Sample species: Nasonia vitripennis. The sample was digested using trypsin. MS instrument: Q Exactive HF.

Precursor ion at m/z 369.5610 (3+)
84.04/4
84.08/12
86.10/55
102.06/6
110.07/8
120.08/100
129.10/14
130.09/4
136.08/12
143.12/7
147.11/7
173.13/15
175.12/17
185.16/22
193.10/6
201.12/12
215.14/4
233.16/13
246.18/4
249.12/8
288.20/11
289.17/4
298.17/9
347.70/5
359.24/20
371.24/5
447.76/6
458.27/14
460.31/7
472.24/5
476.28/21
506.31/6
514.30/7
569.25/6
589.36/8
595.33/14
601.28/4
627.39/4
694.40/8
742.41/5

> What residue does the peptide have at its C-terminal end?
It is arginine (R).

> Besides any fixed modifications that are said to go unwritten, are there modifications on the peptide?
Modifications to report: none.

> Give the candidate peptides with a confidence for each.
LVSIVHSPVR
ID confidence: 99%

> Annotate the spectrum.
86.10 is L/I immonium | 110.07 is H immonium | 175.12 is y1 | 185.16 is a2 | 289.17 is y5-H2O(2+) | 298.17 is y5(2+) | 347.70 is y6(2+) | 371.24 is y3 | 447.76 is y8(2+) | 458.27 is y4 | 595.33 is y5 | 694.40 is y6
Probable co-eluting peptide: KEVDEFALR (3+, m/z 369.53): 288.20 is y2 | 359.24 is y3 | 472.24 is b4 | 506.31 is y4 | 601.28 is b5